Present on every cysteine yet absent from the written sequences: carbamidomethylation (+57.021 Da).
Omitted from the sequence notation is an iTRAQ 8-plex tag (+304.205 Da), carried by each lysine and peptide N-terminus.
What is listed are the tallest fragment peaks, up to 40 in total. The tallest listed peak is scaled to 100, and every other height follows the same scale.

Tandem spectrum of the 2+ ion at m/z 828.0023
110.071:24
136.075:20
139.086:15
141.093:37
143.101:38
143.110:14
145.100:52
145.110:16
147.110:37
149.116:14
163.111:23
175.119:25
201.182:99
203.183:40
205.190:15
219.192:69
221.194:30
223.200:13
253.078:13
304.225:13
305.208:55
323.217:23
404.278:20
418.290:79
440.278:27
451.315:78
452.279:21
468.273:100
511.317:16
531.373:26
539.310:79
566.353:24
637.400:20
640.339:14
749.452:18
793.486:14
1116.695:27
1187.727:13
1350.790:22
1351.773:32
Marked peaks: y1 (451.315), y2 (566.353), y4 (793.486), y7 (1116.695), y8 (1187.727), b1 (468.273), b2 (539.310), b4 (749.452), a1 (440.278), a2 (511.317), imm. Y (136.075)
Candidate: YAPIINLDK, 0.99
PTMs: only the fixed ones
Molecular formula: C63[13C]14H127N17[15N]2O20
Calculated monoisotopic mass: 1653.9915 Da
Precursor error: -0.9 ppm
Explained intensity: 32%
Cleavages seen: 6 of 8
Taxon: Penaeus vannamei
Neutral mass: 1653.990 Da

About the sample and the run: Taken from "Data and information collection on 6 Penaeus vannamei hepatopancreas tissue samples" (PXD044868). Sample from Penaeus vannamei. Sample details: material: hepatopancreas; treatment: white spot syndrome virus infection; time: 12 h post infection. Protease used: trypsin. What were the spectra measured on? Q Exactive HF.